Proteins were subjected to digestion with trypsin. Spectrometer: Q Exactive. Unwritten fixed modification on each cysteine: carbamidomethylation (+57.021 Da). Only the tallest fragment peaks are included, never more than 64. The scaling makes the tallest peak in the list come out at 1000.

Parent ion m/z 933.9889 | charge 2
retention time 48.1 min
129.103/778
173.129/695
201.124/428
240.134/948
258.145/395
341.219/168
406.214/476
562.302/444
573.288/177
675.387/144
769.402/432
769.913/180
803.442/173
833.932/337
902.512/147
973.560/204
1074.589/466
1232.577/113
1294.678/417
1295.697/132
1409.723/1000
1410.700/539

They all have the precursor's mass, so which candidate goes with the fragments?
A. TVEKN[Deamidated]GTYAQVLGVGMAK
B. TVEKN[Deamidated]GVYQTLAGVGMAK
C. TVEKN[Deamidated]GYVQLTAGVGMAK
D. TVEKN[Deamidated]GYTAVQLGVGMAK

TVEKN[Deamidated]GYTAVQLGVGMAK, candidate D.

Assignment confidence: 0.99
Fragment matches: y4 (406.214) | y6 (562.302) | y7 (675.387) | y8 (803.442) | y9 (902.512) | y10 (973.560) | y11 (1074.589) | y13 (1294.678) | y14 (1409.723) | y15^2 (769.402) | y16^2 (833.932) | b2 (201.124) | b5 (573.288) | y1-18 (129.103) | a2 (173.129) | EK-18 internal (240.134) | EK internal (258.145) | VQL internal (341.219)